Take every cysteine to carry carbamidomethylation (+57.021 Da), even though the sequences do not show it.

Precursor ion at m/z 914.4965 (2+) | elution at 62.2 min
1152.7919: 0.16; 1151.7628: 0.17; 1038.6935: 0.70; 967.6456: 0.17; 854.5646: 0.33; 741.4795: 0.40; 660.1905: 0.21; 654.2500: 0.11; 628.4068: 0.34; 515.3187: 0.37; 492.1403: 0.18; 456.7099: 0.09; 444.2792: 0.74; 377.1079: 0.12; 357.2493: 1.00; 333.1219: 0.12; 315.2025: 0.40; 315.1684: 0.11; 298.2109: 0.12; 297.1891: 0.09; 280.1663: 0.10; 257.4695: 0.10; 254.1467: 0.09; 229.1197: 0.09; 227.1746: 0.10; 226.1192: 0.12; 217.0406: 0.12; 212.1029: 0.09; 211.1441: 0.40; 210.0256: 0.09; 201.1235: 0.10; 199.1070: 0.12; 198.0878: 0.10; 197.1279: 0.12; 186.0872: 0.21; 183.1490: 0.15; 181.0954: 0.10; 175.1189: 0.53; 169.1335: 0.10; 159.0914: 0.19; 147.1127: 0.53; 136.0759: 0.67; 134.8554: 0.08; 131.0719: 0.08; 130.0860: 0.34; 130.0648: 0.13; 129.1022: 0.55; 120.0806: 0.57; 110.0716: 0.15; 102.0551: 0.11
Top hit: ANM(+15.99)DNDIALLLLASPIK
Reliability: secure, 99%
Also possible: n/a
Bond coverage: 12 of 16; Source protein: Serine protease 55 (PRSS55, Q6UWB4); Location: 151-167; Precursor neutral mass: 1826.978 Da; Order not shown by the fragments: A1-N2, D4-D6, P15-I16
Interpreted peaks: 147.1127 -> y1; 357.2493 -> y3; 444.2792 -> y4; 515.3187 -> y5; 628.4068 -> y6; 741.4795 -> y7; 854.5646 -> y8; 967.6456 -> y9; 1038.6935 -> y10; 1151.7628 -> y11; 186.0872 -> b2; 333.1219 -> b3; 129.1022 -> y1-H2O; 130.0860 -> y1-NH3; 660.1905 -> b6-NH3; 183.1490 -> internal PI-CO; 201.1235 -> internal DI-CO; 211.1441 -> internal PI; 227.1746 -> internal LL; 229.1197 -> internal DI; 298.2109 -> internal IAL; 492.1403 -> internal M(+15.99)DND

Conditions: Sample species: Homo sapiens. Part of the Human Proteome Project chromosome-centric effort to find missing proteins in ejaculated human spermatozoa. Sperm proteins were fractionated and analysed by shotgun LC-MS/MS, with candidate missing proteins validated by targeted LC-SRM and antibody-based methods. Sample conditions: material: ejaculated spermatozoa. Cleavage enzyme: trypsin. Spectra were acquired by HCD fragmentation.